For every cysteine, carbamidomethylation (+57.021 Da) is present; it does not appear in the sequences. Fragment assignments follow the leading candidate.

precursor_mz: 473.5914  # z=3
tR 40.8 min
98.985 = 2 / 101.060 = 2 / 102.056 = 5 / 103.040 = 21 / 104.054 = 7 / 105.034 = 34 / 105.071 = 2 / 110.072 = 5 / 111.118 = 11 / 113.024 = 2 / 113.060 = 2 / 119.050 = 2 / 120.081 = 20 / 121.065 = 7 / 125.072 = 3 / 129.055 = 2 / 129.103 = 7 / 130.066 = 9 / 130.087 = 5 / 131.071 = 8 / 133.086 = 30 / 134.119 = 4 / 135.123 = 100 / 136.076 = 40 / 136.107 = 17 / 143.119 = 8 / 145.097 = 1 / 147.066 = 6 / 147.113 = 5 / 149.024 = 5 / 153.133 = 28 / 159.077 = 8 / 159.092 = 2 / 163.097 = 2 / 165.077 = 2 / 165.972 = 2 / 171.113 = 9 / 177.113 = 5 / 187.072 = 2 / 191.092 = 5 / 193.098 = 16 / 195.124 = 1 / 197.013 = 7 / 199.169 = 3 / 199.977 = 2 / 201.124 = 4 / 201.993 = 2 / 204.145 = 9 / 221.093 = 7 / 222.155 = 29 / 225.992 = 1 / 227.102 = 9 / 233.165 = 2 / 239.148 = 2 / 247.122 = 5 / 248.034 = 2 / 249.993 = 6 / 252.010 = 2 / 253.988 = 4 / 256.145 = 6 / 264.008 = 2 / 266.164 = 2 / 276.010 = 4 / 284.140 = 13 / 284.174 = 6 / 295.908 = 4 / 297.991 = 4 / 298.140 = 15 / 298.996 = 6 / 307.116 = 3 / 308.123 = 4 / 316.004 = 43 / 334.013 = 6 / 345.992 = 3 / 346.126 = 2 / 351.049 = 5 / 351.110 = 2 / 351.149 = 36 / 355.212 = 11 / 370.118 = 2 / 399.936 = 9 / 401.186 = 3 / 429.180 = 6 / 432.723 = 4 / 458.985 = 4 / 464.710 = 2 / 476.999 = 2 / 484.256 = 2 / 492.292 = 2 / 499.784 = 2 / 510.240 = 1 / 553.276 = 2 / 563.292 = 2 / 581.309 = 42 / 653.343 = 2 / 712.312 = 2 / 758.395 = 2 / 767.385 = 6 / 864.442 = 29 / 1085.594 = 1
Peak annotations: 135.123 is y1-H2O, 581.309 is y5, 136.076 is imm(Y), 864.442 is y7, 153.133 is y1, 136.107 is y1-NH3, 298.140 is int. PEA, 355.212 is y3, 171.113 is b2, 143.119 is a2, 104.054 is imm(M), 429.180 is int. PEAM, 284.174 is y2, 767.385 is y6, 102.056 is imm(E), 308.123 is int. GYS, 432.723 is y7²⁺, 159.092 is imm(W), 653.343 is y11²⁺, 712.312 is int. PWPEAM, 484.256 is y4, 563.292 is y5-H2O, 266.164 is y2-H2O, 499.784 is y8²⁺, 1085.594 is y9, 510.240 is int. PWPE
Best match: LGYSK(+6.02)PWPEAMK(+6.02) 99%
Elemental formula: C54[13C]12H99N15O17S; Precursor mass error: +4.0 ppm; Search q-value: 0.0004; Protein match: Angiotensin-converting enzyme (Ace, P09470); Organism: Mus musculus; Residues the ladder does not order: none

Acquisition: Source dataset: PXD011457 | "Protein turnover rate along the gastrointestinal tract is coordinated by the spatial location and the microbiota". Origin (species): Mus musculus. The proteins underwent trypsin digestion. Method used for fragmentation: HCD.